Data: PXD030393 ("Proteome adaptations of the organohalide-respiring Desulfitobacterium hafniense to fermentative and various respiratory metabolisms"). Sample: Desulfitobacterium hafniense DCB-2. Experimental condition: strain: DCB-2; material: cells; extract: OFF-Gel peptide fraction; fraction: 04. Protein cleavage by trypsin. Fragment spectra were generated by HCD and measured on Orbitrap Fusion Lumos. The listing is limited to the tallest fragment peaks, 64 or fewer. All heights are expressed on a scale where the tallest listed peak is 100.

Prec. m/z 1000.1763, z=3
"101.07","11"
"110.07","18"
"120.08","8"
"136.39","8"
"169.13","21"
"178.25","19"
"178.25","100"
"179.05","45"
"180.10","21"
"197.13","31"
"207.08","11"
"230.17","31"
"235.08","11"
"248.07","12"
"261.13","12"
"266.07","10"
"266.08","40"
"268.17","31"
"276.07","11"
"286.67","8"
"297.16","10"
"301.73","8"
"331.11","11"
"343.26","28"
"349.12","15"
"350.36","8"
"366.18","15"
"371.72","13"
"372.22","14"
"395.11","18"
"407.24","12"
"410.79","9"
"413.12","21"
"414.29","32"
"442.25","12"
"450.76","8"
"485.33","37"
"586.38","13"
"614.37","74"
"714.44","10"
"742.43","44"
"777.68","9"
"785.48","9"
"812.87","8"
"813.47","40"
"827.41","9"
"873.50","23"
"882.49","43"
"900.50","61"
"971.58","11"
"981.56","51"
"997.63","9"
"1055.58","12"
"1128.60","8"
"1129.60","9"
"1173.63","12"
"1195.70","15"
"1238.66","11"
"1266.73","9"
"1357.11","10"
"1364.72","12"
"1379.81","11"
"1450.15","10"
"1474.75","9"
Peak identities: {"614.37": "b4", "900.50": "b7", "981.56": "b8-H2O", "179.05": "y1", "742.43": "b5", "882.49": "b7-H2O", "813.47": "b6", "266.08": "y2", "485.33": "b3", "414.29": "b2", "230.17": "tag ion", "197.13": "internal VP", "268.17": "internal PVA", "343.26": "b1", "413.12": "y3", "169.13": "internal VP-CO", "110.07": "Imm-H", "395.11": "y3-H2O", "349.12": "y3-CH4SO", "1195.70": "b10", "366.18": "internal HLD", "586.38": "a4", "1055.58": "b19-NH3²⁺", "261.13": "internal IM[Oxidation]", "248.07": "y2-H2O", "207.08": "internal M[Oxidation]S-CO", "101.07": "Imm-Q", "1379.81": "b12", "235.08": "internal M[Oxidation]S", "714.44": "a5", "785.48": "a6", "1266.73": "b11", "120.08": "Imm-F", "1128.60": "b20-H2O²⁺"}
Candidates, best first:
#1 [TMT6plex]-LAAEQASVPVALHLDHGTSFAQIM[Oxidation]SC[Carbamidomethyl] (confidence 98%)
Mods: a TMT 6/10/11-plex tag on the N-terminus, oxidation on M24 and carbamidomethylation on C26 | Elemental formula: C127[13C]4H209N34[15N]O41S2 | Mass error: +6.0 ppm | Explained intensity: 67% | Bond coverage: 13 of 25 | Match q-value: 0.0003 | Source protein: Fructose-1,6-bisphosphate aldolase, class II (Dhaf_4839, B8FZ82) | Location: 68-93 | Specificity: one end was not made by the enzyme | Order taken from the database: V8-V10, H13-I23